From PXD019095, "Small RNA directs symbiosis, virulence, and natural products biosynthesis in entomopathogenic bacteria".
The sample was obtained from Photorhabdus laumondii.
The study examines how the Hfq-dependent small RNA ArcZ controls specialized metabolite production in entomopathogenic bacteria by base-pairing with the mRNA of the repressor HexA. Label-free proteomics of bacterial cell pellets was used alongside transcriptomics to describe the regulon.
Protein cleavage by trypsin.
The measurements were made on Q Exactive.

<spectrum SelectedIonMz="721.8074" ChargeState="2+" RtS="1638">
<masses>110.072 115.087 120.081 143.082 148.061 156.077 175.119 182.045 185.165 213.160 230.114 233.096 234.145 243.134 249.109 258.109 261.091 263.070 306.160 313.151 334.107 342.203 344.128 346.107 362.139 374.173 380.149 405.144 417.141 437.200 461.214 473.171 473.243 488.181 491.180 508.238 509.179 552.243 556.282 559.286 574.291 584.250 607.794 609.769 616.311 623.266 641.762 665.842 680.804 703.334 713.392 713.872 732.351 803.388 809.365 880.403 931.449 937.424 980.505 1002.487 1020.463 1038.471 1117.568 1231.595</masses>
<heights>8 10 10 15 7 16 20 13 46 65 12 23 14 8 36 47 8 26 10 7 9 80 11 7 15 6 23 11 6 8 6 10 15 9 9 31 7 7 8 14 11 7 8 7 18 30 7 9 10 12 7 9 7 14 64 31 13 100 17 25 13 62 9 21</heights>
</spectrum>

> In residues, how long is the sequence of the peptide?
Peptide length = 14 residues.

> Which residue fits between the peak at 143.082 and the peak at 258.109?
Between the peaks lies a gap of 115.027, matching aspartate (D), for which the residue mass is 115.027.

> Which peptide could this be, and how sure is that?
AADM(+15.99)TGASVDAMMR
Confidence: very high
Runners-up: -

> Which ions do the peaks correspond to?
y9 at 937.424, y7 at 809.365, y10 at 1038.471, b3 at 258.109, y8 at 880.403, y4 at 508.238, y5 at 623.266, int. DM(+15.99) at 263.070, y1 at 175.119, b2 at 143.082, y10-H2O at 1020.463, a3 at 230.114, b4 at 405.144, a2 at 115.087, y2 at 306.160, b5-H2O at 488.181, int. ADM(+15.99) at 334.107, y3 at 437.200, y12-H2O++ at 641.762, y11-H2O++ at 584.250
Another precursor seems to contribute: IVTQAQAEIDAER [z=2] - b2 at 213.160, y6 at 732.351, y7 at 803.388, y8 at 931.449, y9 at 1002.487, y11 at 1231.595